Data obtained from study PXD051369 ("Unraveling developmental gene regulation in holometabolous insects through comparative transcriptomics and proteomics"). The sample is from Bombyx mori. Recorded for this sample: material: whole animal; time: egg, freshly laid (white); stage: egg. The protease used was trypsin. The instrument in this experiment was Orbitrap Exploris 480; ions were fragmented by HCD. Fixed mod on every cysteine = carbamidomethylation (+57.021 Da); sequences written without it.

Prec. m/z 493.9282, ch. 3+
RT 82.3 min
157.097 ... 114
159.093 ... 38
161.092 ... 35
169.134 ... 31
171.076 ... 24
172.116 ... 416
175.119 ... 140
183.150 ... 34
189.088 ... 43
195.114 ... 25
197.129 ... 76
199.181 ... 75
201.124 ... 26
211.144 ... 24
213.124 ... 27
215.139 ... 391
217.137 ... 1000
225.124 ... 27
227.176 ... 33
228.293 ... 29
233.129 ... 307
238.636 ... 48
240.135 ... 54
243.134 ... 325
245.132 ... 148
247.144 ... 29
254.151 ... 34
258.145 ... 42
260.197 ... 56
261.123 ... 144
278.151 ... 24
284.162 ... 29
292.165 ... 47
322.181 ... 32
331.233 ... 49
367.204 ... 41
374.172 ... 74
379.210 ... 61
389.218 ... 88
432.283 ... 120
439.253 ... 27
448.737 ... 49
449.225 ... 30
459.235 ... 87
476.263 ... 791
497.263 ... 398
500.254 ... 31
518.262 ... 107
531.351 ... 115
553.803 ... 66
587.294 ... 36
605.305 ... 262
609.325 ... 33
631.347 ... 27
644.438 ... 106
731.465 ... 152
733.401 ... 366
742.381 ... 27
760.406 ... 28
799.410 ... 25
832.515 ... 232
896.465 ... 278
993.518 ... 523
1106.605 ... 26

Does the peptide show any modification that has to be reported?
Modifications to report: none.

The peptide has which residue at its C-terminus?
R = arginine.

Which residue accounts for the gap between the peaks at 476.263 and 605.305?
A residue mass of 129.043, that of glutamate (E), matches the observed gap of 129.042.

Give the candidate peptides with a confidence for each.
* MIELPYKEPGFR: secure

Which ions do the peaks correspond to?
y1+ = 175.119, internal LP-CO = 183.150, internal LP = 211.144, internal IE-CO = 215.139, a2+ = 217.137, internal IE-H2O = 225.124, internal PY-CO = 233.129, y4++ = 238.636, internal KE-H2O = 240.135, internal IE = 243.134, b2+ = 245.132, internal KE = 258.145, internal PY = 261.123, internal YK = 292.165, y6++ = 367.204, b3+ = 374.172, y3+ = 379.210, internal PYK = 389.218, y7++ = 448.737, y4-NH3+ = 459.235, y4+ = 476.263, y8++ = 497.263, internal PYKE = 518.262, y9++ = 553.803, y5-H2O+ = 587.294, y5+ = 605.305, y10-H2O++ = 609.325, y6+ = 733.401, y7+ = 896.465, y8+ = 993.518, y9+ = 1106.605

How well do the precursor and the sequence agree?
The m/z should be 493.9270 in theory, so the error is +2.4 ppm.

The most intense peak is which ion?
m/z 217.137 is due to a2+, that is, the first 2 residues (MI), charge 1+, minus CO.